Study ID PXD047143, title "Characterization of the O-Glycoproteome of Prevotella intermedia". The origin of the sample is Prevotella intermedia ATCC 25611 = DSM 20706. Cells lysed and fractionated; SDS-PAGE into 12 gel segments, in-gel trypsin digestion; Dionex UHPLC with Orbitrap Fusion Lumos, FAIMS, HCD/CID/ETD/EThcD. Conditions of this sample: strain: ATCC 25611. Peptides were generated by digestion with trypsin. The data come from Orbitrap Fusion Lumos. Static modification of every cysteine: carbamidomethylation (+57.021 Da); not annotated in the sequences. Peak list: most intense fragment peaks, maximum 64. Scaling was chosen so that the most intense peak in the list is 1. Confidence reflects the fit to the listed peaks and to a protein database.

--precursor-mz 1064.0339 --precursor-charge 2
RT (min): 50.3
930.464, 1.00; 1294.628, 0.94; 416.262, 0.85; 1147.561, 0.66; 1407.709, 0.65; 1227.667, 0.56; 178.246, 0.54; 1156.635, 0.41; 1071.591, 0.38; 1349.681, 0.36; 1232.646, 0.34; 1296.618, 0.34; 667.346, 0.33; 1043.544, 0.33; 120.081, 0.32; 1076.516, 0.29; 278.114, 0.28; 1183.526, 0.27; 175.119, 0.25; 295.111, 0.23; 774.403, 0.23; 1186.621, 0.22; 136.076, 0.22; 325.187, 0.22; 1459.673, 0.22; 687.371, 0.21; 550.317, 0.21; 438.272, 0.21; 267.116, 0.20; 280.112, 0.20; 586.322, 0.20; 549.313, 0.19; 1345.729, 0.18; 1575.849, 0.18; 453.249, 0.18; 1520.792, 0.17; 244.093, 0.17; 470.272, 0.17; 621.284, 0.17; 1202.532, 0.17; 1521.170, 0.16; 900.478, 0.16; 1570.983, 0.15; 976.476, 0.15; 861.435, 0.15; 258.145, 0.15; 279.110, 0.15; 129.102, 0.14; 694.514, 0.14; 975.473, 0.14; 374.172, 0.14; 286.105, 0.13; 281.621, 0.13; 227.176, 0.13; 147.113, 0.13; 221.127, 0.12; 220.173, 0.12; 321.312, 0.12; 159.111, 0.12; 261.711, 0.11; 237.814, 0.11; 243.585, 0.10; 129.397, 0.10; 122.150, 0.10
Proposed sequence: VTFDSGILFATNSSTLN(-nh3)ASAK [favoured, 70%]
Neutral mass: 2126.053 Da
Labelled peaks:
147.113: y1+
586.322: y6+
687.371: y7+
774.403: y8+
861.435: y9+
975.473: y10+
1076.516: y11+
1147.561: y12+
1294.628: y13+
1407.709: y14+
1520.792: y15+
129.102: y1-H2O+
258.145: int SGI
120.081: F immonium
976.476: y10+ 13C